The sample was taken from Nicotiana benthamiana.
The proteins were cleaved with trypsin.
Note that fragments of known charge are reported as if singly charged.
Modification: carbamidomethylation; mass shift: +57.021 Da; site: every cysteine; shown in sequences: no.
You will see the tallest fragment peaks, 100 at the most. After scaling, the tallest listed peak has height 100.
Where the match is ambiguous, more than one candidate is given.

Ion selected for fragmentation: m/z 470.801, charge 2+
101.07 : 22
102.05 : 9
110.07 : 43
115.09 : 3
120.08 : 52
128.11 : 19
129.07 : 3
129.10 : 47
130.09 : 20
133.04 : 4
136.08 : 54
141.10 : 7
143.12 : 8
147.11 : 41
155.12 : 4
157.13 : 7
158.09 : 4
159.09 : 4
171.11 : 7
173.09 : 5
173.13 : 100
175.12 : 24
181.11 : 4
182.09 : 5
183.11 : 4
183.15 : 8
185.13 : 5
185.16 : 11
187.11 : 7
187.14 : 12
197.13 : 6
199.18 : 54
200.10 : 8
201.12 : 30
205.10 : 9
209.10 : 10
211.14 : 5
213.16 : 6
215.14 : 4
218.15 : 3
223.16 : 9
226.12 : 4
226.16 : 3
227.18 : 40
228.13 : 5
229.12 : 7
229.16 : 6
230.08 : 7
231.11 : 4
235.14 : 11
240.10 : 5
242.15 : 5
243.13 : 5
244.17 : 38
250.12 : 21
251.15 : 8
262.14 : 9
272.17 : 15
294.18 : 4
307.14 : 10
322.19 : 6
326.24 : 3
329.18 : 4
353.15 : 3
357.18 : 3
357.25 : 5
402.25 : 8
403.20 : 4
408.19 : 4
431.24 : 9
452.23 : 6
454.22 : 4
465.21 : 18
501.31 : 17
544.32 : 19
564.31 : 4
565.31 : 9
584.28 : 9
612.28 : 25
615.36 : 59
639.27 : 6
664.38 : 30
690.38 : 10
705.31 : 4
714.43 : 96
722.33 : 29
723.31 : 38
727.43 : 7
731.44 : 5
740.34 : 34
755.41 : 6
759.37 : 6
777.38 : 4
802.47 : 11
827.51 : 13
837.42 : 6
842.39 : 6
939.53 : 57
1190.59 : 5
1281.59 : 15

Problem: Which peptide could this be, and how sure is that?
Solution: ILVAIQQR [almost certain]

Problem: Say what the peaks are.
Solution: 101.07 is Q immonium; 158.09 is y1-NH3; 175.12 is y1; 199.18 is a2; 227.18 is b2; 326.24 is b3; 431.24 is y3; 544.32 is y4; 615.36 is y5; 714.43 is y6; 827.51 is y7

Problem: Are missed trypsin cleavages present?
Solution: There are none.